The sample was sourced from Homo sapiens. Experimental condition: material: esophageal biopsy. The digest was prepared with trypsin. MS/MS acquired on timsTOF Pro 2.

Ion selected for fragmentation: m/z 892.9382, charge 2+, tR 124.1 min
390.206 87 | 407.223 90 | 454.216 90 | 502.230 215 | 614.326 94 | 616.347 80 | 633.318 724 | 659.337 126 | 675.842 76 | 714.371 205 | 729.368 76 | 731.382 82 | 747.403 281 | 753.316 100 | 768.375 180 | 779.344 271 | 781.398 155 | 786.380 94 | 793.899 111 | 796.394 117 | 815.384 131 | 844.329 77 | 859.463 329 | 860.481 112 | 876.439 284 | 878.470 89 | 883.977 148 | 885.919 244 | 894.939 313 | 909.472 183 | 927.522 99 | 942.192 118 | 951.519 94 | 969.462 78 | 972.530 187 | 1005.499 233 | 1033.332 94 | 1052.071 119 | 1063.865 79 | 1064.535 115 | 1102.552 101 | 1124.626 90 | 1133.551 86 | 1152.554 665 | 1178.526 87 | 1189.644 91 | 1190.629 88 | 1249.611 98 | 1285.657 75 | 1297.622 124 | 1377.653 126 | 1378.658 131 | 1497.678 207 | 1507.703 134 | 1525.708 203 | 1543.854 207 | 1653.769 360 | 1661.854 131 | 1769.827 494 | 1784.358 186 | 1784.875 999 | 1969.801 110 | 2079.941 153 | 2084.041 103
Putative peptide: LTGKDVN[Deamidated]FEFPEFQL
Conf.: 90%
Other candidates: nothing close
Formula: C84H121N17O26; Error: -2.8 ppm; Explained intensity: 27%; Cleavages seen: 8 of 14; Source protein: Small ribosomal subunit protein eS7 (RPS7, P62081); Protein positions: 180-194; Taxon: Homo sapiens; Residues the ladder does not order: L1-N7
Identified fragments: y3 = 407.223; y5 = 633.318; b7 = 729.368; b8 = 876.439; b9 = 1005.499; b10 = 1152.554; b11 = 1249.611; b12 = 1378.658; b13 = 1525.708; b14 = 1653.769; y3-NH3 = 390.206; b13-H2O = 1507.703